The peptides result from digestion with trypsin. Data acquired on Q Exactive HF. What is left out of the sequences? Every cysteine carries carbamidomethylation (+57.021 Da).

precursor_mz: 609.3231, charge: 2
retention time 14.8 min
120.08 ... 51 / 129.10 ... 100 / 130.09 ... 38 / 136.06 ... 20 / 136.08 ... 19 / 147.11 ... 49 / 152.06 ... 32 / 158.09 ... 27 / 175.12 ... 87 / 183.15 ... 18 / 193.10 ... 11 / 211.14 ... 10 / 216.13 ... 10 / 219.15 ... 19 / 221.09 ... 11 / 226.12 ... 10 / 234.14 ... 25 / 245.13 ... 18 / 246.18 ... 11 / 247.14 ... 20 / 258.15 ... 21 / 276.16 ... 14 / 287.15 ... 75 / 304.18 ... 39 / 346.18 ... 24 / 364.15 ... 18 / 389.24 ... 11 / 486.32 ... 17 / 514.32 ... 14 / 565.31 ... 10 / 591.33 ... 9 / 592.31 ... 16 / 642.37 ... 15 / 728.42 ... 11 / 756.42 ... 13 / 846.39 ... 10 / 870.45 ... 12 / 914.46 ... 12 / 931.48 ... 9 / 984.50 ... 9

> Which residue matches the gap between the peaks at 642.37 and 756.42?
That is a gap of 114.05, so it matches asparagine (N) (residue mass 114.04).

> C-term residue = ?
Lysine (K)

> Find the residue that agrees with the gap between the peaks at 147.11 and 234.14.
Here the gap is 87.03, a match for serine (S) with its residue mass of 87.03.

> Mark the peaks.
immonium F at 120.08, y1-H2O at 129.10, y1-NH3 at 130.09, y1 at 147.11, y2-H2O at 216.13, y2 at 234.14, b2-NH3 at 287.15, b2 at 304.18, a4 at 486.32, b4 at 514.32, b5 at 642.37, a6 at 728.42, b6 at 756.42, b7 at 870.45, y8 at 914.46, b8 at 984.50

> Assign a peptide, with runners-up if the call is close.
FRPIQNNNSK
Match confidence: 0.99

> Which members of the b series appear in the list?
b2, b4, b5, b6, b7 and b8.